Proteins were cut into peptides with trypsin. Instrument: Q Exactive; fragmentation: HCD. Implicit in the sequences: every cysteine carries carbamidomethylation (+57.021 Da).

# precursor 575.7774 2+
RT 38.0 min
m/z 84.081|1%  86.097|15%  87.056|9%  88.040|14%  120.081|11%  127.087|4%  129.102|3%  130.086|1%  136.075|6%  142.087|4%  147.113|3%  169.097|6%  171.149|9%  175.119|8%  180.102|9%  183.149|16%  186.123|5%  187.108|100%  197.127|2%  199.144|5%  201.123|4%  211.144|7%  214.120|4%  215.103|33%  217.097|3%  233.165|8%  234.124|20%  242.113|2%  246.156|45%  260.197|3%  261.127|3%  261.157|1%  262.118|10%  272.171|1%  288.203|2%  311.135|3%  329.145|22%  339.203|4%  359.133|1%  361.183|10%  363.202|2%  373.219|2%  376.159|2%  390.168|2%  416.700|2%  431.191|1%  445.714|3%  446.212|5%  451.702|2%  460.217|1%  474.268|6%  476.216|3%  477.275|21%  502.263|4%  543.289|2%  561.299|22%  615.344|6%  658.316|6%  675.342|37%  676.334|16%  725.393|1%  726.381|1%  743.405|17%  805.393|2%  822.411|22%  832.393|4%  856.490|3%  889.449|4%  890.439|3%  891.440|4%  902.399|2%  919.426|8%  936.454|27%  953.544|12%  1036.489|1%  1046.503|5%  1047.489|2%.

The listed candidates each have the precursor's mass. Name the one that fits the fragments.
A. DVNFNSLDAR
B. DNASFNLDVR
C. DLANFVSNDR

DVNFNSLDAR, option A.

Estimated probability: 99%
Fragment ions: 86.10 -> Imm-L/I; 87.06 -> Imm-N; 88.04 -> a1; 120.08 -> Imm-F; 175.12 -> y1; 186.12 -> internal VN-CO; 187.11 -> a2; 201.12 -> internal SL; 214.12 -> internal VN; 215.10 -> b2; 234.12 -> internal NF-CO; 246.16 -> y2; 262.12 -> internal NF; 311.14 -> b3-H2O; 329.15 -> b3; 361.18 -> y3; 376.16 -> internal NFN; 460.22 -> y8-NH3++; 474.27 -> y4; 476.22 -> b4; 543.29 -> y5-H2O; 561.30 -> y5; 658.32 -> y6-NH3; 675.34 -> y6; 822.41 -> y7; 919.43 -> y8-NH3; 936.45 -> y8